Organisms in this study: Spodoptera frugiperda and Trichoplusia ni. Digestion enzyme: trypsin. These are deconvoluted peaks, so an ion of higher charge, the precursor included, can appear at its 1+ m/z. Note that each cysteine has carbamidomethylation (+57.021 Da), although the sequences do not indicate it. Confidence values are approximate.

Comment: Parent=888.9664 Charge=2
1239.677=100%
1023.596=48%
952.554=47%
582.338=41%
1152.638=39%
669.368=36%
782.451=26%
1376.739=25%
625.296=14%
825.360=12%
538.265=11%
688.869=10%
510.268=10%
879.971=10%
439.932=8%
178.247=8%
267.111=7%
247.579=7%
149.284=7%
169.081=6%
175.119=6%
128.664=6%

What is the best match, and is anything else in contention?
ASLEHSEAGLISPPAAAR
How sure: 99%

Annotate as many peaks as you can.
y13 1239.677; y11 1023.596; y10 952.554; y6 582.338; y12 1152.638; y7 669.368; y8 782.451; y14 1376.739; b6 625.296; b5 538.265; y14 2+ 688.869; a5 510.268; prec-H2O 2+ 879.971; internal-EH 267.111; y1 175.119